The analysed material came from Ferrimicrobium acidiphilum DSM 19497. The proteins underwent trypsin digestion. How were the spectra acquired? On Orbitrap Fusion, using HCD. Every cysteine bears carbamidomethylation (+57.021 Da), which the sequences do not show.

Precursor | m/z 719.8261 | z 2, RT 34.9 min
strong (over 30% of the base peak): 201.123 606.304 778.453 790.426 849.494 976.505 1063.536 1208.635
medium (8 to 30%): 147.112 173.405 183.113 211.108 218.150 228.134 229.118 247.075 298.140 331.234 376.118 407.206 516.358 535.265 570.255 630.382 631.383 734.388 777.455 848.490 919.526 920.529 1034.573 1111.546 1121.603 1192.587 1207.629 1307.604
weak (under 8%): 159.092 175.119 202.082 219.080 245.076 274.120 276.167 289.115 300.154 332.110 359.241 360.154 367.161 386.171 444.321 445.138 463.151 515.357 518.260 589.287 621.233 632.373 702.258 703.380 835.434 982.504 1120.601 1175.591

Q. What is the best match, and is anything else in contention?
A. MDESWALAQMTR
Probability correct: 0.99

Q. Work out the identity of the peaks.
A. Imm-W = 159.092, y1 = 175.119, a2 = 219.080, b2 = 247.075, y2 = 276.167, DES internal = 332.110, b3 = 376.118, y3 = 407.206, b4-18 = 445.138, b4 = 463.151, y4 = 535.265, y5 = 606.304, b6-18 = 702.258, y7 = 790.426, y8 = 976.505, y9 = 1063.536, y10 = 1192.587, y11 = 1307.604
Further peaks fit a co-eluting peptide: EVSSNAAFDALLAK/2 at m/z 718.37, with y1 = 147.112, y2 = 218.150, b2 = 229.118, y3 = 331.234, y4 = 444.321, y5 = 515.357, y6 = 630.382, y7 = 777.455, y8 = 848.490, y9 = 919.526, y11 = 1120.601, y12 = 1207.629